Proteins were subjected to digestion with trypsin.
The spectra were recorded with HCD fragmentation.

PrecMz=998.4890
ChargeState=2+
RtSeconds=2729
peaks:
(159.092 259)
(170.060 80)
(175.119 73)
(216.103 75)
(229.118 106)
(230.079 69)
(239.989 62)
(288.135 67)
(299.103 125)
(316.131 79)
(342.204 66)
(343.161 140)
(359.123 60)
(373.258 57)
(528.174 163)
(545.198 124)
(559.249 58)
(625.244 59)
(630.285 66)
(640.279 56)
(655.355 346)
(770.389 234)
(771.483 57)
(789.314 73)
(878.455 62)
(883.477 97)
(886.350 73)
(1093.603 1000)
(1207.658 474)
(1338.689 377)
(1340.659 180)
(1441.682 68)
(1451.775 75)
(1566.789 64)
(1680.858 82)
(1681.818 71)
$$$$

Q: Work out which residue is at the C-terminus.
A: Arginine (R)

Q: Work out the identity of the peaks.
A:
175.119,y1 +R
655.355,y5
770.389,y6 +D
883.477,y7 +I
1093.603,y9 +PL
1207.658,y10 +N
1338.689,y11 +M
1451.775,y12 +L
1566.789,y13 +D
1680.858,y14 +N
316.131,b2 +WE
545.198,b4 +ND
789.314,b6 +LM
528.174,b4-NH3
640.279,b5-H2O
886.350,b7-NH3
288.135,a2
229.118,internal-DL
230.079,internal-ND
342.204,internal-LID
343.161,internal-NDL
359.123,internal-END
159.092,imm. W

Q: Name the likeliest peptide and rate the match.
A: WENDLMNPLIDAYVFR
P(correct): 99%
Competing matches: none in contention